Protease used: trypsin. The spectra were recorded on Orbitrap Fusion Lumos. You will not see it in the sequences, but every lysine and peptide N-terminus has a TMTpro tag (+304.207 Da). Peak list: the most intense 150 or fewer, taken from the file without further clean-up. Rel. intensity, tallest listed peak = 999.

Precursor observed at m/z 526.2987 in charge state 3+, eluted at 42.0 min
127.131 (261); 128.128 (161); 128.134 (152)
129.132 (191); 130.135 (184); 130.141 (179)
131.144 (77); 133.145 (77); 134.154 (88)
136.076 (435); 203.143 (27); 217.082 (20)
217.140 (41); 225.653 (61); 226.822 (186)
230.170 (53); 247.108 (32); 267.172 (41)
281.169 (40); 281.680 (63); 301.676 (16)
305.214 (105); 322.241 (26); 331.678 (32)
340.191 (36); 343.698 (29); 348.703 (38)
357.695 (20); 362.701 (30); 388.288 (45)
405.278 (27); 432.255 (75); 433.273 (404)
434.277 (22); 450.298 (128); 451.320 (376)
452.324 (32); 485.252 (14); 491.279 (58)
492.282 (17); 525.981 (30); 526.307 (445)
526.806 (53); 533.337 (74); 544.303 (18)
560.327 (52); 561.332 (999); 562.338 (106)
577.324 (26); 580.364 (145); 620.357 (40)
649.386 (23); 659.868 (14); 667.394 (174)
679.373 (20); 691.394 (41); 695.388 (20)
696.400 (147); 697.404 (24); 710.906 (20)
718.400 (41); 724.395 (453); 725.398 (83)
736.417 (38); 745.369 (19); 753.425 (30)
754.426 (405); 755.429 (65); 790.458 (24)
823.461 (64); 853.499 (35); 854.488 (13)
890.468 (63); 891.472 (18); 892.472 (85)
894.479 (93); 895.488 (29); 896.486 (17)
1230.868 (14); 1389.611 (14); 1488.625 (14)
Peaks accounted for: [(451.320, "y1"), (580.364, "y2"), (667.394, "y3"), (754.426, "y4"), (853.499, "y5"), (433.273, "b1"), (561.332, "b2"), (724.395, "b3"), (823.461, "b4"), (281.680, "y2-H2O++"), (649.386, "y3-H2O"), (736.417, "y4-H2O"), (544.303, "b2-NH3"), (405.278, "a1"), (533.337, "a2"), (696.400, "a3"), (217.082, "int(SE)"), (136.076, "immonium Y"), (305.214, "cleaved tag"), (127.131, "reporter ion"), (128.128, "reporter ion"), (128.134, "reporter ion"), (129.132, "reporter ion"), (130.135, "reporter ion"), (130.141, "reporter ion"), (131.144, "reporter ion"), (133.145, "reporter ion"), (134.154, "reporter ion"), (434.277, "b1 isotope"), (452.324, "y1 isotope"), (562.338, "b2 isotope"), (697.404, "a3 isotope"), (725.398, "b3 isotope"), (755.429, "y4 isotope")]
Interpretation: QQYVSSEK (very high)
Modified residues: only the fixed ones
Calculated monoisotopic mass: 1575.8754 Da
Error: -0.7 ppm
Cleavages seen: 7 of 7
Precursor neutral mass: 1575.874 Da
Stretches of unproven order: none